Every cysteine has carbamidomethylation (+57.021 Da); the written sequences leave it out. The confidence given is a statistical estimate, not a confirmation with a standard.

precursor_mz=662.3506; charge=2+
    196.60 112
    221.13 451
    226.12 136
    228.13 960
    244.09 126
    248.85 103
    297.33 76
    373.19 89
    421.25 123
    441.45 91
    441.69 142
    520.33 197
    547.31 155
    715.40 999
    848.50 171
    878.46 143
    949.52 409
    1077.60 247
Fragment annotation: 547.31 y5; 715.40 y7 +PA; 878.46 y8 +Y; 228.13 b2 +LN
Best candidate: LNFAYPATGLQ[Deamidated]K
Match confidence: leaning, 80%
Alternative assignments: something else [doubtful, 20%]

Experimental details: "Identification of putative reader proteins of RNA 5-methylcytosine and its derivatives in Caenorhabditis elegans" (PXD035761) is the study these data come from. Sample origin: Caenorhabditis elegans. Sample conditions: material: whole worm lysate, RNA bait pulldown; time: gravid adult; medium: NGM plates with E. coli HB101. Cleavage enzyme: trypsin. These spectra were measured on Q Exactive. Processing: isotope clusters collapsed and converted to charge 1; other peaks left as measured.